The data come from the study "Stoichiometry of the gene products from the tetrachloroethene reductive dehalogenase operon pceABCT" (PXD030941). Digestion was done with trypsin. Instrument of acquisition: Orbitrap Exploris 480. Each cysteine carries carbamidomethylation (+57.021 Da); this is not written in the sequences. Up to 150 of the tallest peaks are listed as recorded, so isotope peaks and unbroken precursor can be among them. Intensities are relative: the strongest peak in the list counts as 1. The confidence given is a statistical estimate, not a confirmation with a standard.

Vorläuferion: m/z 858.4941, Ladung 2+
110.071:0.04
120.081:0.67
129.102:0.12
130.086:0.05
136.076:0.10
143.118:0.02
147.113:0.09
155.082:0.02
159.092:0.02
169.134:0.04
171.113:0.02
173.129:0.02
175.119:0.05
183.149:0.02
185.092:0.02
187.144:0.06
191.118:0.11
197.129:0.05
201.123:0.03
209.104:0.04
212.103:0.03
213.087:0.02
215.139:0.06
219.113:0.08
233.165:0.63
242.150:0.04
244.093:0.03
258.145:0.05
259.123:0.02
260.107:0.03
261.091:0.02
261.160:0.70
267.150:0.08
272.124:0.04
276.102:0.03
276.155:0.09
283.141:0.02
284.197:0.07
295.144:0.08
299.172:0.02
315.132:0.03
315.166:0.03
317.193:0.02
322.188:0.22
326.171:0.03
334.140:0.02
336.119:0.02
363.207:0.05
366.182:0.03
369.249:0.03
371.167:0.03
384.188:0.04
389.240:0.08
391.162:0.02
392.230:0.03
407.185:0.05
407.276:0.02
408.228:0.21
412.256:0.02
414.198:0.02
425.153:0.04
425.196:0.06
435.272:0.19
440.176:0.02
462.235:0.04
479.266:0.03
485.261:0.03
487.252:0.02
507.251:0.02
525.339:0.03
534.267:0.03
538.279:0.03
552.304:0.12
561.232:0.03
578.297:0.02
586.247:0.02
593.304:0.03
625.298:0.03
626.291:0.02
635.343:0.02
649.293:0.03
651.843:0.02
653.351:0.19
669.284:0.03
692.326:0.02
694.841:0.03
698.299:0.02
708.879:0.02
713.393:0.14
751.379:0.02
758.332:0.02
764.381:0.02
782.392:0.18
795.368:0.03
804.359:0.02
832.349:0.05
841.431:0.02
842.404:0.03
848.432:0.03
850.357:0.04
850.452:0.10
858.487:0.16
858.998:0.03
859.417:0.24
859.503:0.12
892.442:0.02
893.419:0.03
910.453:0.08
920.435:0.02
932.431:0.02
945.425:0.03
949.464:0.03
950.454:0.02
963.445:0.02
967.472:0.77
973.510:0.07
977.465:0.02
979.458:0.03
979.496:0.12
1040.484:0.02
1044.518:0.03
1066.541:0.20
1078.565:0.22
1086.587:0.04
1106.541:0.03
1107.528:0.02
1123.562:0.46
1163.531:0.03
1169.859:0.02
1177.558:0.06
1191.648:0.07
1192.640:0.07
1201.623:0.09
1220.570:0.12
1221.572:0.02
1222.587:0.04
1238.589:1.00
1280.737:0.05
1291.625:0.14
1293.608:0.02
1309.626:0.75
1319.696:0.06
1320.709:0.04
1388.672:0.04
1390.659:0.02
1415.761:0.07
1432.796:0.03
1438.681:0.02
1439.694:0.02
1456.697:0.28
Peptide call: IGIIQIVEHPALDAAR
Confidence: 0.90
Mods: none
Formula: C77H130N22O22
Theoretical neutral mass: 1714.9730 Da
Intensity explained: 9%
Backbone bonds with an ion: 10 of 15
Observed mass: 1714.974 Da
Order not fixed by the main ion series: I1-G2, P10-D13
Identified fragments:
175.119  y1
317.193  y3
713.393  y7
850.452  y8
979.496  y9
1078.565  y10
1191.648  y11
1319.696  y12
1432.796  y13
171.113  b2
284.197  b3
525.339  b5
651.843  y12-NH3²⁺
1415.761  y13-NH3
143.118  a2
110.071  H immonium
1320.709  y12+i